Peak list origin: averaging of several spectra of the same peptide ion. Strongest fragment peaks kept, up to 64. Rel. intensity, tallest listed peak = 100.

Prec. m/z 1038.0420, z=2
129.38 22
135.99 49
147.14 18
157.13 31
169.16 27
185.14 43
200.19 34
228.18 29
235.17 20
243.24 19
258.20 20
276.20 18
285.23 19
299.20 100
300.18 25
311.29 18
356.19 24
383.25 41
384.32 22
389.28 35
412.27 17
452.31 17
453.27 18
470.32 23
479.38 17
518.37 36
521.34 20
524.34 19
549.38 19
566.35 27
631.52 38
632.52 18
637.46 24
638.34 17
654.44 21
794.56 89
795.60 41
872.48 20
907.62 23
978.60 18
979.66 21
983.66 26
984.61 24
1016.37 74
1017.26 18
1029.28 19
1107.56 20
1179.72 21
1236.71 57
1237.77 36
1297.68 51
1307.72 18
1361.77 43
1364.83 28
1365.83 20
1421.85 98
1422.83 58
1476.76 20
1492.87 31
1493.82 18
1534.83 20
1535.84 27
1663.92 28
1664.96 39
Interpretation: ALNIGNAGGAGSNAIYLELEK
Match confidence: 99%
Chemical formula: C90H147N25O31
Calculated mass: 2074.0695 Da
Ion assignments: 299.20 is b3, 1421.85 is y14, 794.56 is y6, 1422.83 is y14 isotope, 1236.71 is y11, 135.99 is Y immonium, 185.14 is b2, 795.60 is y6 isotope, 631.52 is y5, 518.37 is y4, 1237.77 is y11 isotope, 389.28 is y3, 1492.87 is y15, 157.13 is a2, 1663.92 is y17, 1364.83 is y13, 566.35 is b6-17, 983.66 is b12, 637.46 is b7-17, 907.62 is y7, 654.44 is b7, 1179.72 is y10, 258.20 is y2-18, 1365.83 is y13 isotope, 1029.28 is prec-18^2+, 276.20 is y2, 1493.82 is y15 isotope, 1307.72 is y12, 632.52 is y5 isotope, 978.60 is y8, 147.14 is y1, 452.31 is b5-17, 412.27 is b4

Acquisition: The material is from Zea mays. Method used for fragmentation: HCD. MS2 resolution: low (0.5 m/z tolerance).